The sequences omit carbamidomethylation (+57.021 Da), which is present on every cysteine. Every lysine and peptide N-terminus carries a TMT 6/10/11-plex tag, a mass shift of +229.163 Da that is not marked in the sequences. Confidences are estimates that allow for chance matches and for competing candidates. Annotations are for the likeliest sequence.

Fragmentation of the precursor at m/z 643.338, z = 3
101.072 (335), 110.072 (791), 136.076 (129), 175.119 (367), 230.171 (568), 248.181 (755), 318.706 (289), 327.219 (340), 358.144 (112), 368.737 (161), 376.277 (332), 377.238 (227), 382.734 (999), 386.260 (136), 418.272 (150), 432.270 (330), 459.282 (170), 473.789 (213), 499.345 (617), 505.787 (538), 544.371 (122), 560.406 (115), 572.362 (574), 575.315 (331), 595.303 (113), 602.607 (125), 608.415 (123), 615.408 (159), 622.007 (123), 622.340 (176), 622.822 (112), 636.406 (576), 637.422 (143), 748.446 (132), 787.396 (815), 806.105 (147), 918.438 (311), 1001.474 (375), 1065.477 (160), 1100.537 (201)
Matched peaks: 175.119 y1 +R, 575.315 y5, 787.396 y7 +PD, 918.438 y8 +M, 1065.477 y9 +M(ox), 386.260 b2 +GV, 499.345 b3 +L, 636.406 b4 +H, 318.706 b4++, 382.734 b5++ +Q, 432.270 b6++ +V, 505.787 b7++ +M(ox), 1001.474 y9-CH4SO, 1100.537 y10-CH4SO, 622.007 precursor-CH4SO+++, 101.072 imm Q, 110.072 imm H, 230.171 cleaved tag, 622.340 precursor-CH4SO+++ isotope
ID: GVLHQVM(ox)MPDSEALR
ID confidence: 99%
Elemental formula: C79[13C]4H139N22[15N]O25S2 | Cleavages seen: 9 of 14 | Protein match: DnaJ homolog subfamily C member 11 (Dnajc11, A6IUF7) | Position in protein: 533-547 | Protein's organism: Rattus norvegicus | Order not shown by the fragments: G1-V2, P9-D10, S11-L14

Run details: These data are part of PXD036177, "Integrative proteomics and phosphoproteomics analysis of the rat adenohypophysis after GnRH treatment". The specimen is from Rattus norvegicus. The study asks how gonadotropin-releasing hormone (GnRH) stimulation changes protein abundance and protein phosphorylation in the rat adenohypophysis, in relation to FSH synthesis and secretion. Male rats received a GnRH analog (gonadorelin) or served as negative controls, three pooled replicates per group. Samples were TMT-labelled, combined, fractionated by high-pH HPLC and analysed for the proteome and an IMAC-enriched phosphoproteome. Recorded for this sample: material: adenohypophysis; multiplexed conditions: negative control and GnRH (gonadorelin) treated. The enzyme used for digestion was trypsin. Fragmentation by HCD; spectra measured on Q Exactive HF.